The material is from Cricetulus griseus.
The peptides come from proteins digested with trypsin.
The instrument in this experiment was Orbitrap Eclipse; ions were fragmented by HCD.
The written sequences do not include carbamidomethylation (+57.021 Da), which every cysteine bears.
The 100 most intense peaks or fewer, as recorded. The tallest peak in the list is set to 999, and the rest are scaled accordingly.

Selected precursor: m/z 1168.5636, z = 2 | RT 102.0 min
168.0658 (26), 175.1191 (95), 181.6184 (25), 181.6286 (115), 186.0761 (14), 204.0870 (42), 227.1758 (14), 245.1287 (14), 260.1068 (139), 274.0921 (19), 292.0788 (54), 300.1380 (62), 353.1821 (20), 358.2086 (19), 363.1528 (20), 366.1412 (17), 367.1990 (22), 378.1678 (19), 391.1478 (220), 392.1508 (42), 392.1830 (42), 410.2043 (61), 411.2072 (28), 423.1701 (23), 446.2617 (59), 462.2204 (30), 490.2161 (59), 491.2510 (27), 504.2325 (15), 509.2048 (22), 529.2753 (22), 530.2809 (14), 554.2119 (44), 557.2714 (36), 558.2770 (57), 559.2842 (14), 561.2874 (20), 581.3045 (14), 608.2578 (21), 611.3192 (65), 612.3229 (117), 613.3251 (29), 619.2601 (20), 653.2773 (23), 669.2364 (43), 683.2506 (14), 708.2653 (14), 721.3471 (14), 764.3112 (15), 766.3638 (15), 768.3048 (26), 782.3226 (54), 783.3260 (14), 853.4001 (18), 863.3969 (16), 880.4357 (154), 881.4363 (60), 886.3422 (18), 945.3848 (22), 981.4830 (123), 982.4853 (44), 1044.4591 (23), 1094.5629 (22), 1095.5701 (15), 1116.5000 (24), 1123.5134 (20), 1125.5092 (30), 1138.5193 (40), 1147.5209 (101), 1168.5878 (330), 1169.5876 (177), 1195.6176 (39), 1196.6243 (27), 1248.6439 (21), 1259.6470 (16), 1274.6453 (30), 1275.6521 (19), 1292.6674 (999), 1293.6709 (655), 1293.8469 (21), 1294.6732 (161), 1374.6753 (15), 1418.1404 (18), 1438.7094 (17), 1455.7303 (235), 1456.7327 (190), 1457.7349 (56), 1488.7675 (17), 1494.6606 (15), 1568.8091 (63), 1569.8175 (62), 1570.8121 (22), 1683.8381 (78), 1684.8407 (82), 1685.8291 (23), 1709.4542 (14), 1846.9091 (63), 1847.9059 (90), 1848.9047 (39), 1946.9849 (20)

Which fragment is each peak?
y1: 175.1191
b2: 260.1068
internal-CM: 292.0788
internal-PMA: 300.1380
a3: 363.1528
internal-VYD: 378.1678
b3: 391.1478
b3 M+1: 392.1508
internal-YDL: 392.1830
a4: 462.2204
b4: 490.2161
internal-VYDL: 491.2510
internal-MVYD: 509.2048
internal-CMVY: 554.2119
y5: 581.3045
b5: 653.2773
y7-17: 766.3638
b6: 768.3048
y8: 880.4357
y8 M+1: 881.4363
y9: 981.4830
y9 M+1: 982.4853
b8: 1044.4591
y10: 1094.5629
y10 M+1: 1095.5701
y11: 1195.6176
y11 M+1: 1196.6243
y12-18: 1274.6453
y12-18 M+1: 1275.6521
y12: 1292.6674
y12 M+1: 1293.6709
y12 M+2: 1294.6732
y13-17: 1438.7094
y13: 1455.7303
y13 M+1: 1456.7327
y13 M+2: 1457.7349
y14: 1568.8091
y14 M+1: 1569.8175
y14 M+2: 1570.8121
y15: 1683.8381
y15 M+1: 1684.8407
y16: 1846.9091
y16 M+1: 1847.9059
y16 M+2: 1848.9047

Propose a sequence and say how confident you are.
VCMVYDLYPTLTPMATAYAR - 99%